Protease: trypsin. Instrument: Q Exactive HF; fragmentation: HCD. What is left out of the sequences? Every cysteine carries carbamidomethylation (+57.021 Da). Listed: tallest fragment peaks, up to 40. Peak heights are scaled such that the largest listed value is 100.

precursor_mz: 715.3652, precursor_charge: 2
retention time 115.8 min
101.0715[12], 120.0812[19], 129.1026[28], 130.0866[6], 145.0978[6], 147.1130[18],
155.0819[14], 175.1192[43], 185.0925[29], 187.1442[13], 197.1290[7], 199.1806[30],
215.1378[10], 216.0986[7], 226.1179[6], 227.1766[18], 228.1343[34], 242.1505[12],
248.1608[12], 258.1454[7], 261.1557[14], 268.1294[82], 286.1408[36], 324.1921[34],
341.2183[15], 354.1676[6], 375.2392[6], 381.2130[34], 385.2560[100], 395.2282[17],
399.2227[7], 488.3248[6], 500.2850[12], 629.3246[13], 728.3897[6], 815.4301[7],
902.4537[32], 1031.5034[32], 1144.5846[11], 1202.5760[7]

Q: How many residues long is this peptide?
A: 13 residues.

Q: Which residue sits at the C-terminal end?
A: That is arginine (R).

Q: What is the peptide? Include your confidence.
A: {"[Acetyl]-AATLESSVEDPLR": 0.99}

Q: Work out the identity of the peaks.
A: 175.1192 = y1 +R | 385.2560 = y3 +PL | 500.2850 = y4 +D | 629.3246 = y5 +E | 728.3897 = y6 +V | 815.4301 = y7 +S | 902.4537 = y8 +S | 1031.5034 = y9 +E | 1144.5846 = y10 +L | 185.0925 = b2 +[Acetyl]-AA | 286.1408 = b3 +T | 399.2227 = b4 +L | 268.1294 = b3-H2O | 381.2130 = b4-H2O | 258.1454 = a3 | 187.1442 = int TL-CO | 197.1290 = int TL-H2O | 215.1378 = int TL